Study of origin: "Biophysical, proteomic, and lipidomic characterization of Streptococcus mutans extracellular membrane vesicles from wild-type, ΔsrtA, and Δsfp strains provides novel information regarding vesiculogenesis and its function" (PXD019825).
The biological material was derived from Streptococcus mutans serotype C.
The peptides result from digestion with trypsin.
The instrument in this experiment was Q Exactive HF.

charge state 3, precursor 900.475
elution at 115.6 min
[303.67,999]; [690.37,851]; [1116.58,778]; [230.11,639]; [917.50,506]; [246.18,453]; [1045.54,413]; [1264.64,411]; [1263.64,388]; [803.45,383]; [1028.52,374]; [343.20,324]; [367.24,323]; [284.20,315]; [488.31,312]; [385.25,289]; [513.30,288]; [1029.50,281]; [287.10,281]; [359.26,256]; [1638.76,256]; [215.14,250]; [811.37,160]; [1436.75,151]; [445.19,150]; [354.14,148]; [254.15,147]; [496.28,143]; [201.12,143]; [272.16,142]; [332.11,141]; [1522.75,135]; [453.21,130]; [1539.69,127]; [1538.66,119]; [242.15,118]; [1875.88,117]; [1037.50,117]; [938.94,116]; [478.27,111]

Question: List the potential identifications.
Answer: LGITQIVVTHDMQFAQNISDEIVK
Chance of being right: 0.99
Lower-ranked matches: none close

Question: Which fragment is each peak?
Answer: 690.37 y6, 1116.58 y10, 230.11 internal-TQ, 917.50 y8, 246.18 y2, 1045.54 y9, 1264.64 y11 iso1, 1263.64 y11, 803.45 y7, 1028.52 y9-NH3, 343.20 internal-ITQ, 367.24 b4-H2O, 284.20 b3, 488.31 y4, 385.25 b4, 513.30 b5, 359.26 y3, 215.14 internal-IT, 1436.75 b13, 445.19 internal-ISDE, 354.14 internal-THD, 254.15 internal-GIT-H2O, 496.28 b5-NH3, 201.12 internal-VT, 272.16 internal-GIT, 332.11 internal-SDE, 1522.75 y13, 453.21 internal-VTHD, 242.15 internal-QI, 1875.88 y16, 1037.50 y18²⁺

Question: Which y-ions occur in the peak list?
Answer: y2, y3, y4, y6, y7, y8, y9, y10, y11, y13, y16 and y18.